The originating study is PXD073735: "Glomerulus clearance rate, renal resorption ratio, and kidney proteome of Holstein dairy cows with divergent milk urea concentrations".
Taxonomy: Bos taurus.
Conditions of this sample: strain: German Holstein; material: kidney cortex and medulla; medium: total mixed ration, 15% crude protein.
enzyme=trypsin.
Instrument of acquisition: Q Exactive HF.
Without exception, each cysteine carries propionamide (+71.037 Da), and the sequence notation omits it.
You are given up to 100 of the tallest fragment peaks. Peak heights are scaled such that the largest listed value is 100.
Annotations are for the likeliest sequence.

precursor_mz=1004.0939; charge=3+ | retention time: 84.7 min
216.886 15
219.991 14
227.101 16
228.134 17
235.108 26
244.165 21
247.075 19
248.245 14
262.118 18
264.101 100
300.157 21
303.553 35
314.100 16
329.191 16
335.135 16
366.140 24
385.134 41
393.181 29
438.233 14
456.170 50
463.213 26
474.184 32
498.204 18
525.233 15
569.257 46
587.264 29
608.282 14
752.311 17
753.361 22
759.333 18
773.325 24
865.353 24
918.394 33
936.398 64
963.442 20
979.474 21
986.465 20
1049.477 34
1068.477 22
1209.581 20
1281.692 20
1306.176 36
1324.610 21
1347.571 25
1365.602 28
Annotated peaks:
- 264.10: y2 +MN
- 335.14: y3 +A
- 498.20: y4 +Y
- 474.18: b5
- 587.26: b6 +L
- 865.35: b8 +YD
- 936.40: b9 +A
- 1049.48: b10 +I
- 1365.60: b13 +MNA
- 247.08: y2-17
- 314.10: b3-18
- 385.13: b4-18
- 456.17: b5-18
- 569.26: b6-18
- 918.39: b9-18
- 1347.57: b13-18
- 235.11: YA internal
- 262.12: NF internal
- 300.16: DAI internal
Matches:
* EDSAALYDAIMNAGQEEGIDNFGTYAMN, probability 90%
Explained intensity: 55% | Protein match: Dimethylglycine dehydrogenase (DMGDH, F1MDJ6) | Location: 689-716 | Protein's organism: Bos taurus | Neutral mass: 3009.260 Da | Order taken from the database: E1-A5, Y7-D8, M11-A13, G14-T24, M27-N28